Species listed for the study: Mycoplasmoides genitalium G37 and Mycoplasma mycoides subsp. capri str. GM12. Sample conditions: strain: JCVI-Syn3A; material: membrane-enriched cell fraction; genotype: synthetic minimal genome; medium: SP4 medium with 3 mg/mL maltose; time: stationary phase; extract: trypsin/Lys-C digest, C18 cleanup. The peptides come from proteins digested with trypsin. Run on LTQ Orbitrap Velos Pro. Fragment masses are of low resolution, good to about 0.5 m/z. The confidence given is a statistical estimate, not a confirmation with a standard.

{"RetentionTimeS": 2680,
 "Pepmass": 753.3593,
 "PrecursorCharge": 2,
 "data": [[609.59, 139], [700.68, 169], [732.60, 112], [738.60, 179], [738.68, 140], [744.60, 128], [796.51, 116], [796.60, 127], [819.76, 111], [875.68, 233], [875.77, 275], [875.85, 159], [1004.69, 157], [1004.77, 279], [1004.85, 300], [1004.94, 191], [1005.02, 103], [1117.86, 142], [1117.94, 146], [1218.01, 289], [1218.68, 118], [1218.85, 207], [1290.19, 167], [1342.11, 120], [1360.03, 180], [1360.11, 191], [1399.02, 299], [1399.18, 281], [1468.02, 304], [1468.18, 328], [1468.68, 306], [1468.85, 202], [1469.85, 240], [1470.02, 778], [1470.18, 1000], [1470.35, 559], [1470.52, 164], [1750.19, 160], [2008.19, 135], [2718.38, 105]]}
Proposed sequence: ESATLEHEGYLEK - 0.90
Modifications: none; Chemical formula: C65H100N16O25; Calculated monoisotopic mass: 1504.7046 Da; Matched intensity: 16%; Bond coverage: 6 of 12; Measured neutral mass: 1504.704 Da; Peptide ends: one end was not made by the enzyme; Residues whose order the peaks leave open: E1-A3, G9-K13
Fragment matches:
609.59  y5
738.60  y6
875.77  y7
1004.85  y8
1117.94  y9
1218.68  y10
1360.03  b12 or y12-NH3
744.60  precursor-H2O++